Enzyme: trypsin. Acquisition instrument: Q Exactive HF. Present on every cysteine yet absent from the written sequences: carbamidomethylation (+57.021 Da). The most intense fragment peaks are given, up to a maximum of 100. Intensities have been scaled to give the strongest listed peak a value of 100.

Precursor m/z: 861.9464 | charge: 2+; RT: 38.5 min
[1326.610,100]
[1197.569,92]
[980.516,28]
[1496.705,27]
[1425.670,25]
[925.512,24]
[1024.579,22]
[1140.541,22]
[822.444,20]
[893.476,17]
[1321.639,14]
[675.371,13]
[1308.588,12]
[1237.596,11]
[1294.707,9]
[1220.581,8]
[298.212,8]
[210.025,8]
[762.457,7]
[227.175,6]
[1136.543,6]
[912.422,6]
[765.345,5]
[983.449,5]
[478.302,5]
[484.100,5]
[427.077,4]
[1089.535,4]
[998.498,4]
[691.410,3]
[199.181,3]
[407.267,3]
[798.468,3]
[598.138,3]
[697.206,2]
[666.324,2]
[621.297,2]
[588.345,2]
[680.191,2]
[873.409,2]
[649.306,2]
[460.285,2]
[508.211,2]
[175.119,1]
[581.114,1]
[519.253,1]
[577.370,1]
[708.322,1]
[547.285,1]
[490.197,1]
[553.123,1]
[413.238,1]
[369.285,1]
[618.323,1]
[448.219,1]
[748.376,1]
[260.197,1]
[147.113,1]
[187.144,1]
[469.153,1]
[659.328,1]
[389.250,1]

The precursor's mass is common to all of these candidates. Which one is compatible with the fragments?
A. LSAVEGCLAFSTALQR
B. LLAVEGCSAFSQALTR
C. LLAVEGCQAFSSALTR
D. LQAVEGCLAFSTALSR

B

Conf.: very high
Peak labels: y1 175.119, a2 199.181, b2 227.175, b3 298.212, y3 389.250, int LAVE 413.238, y4 460.285, y5 588.345, y6 675.371, y7 822.444, y8 893.476, y9 980.516, y10 1140.541, y11 1197.569, y12-H2O 1308.588, y12 1326.610, y13 1425.670, y14 1496.705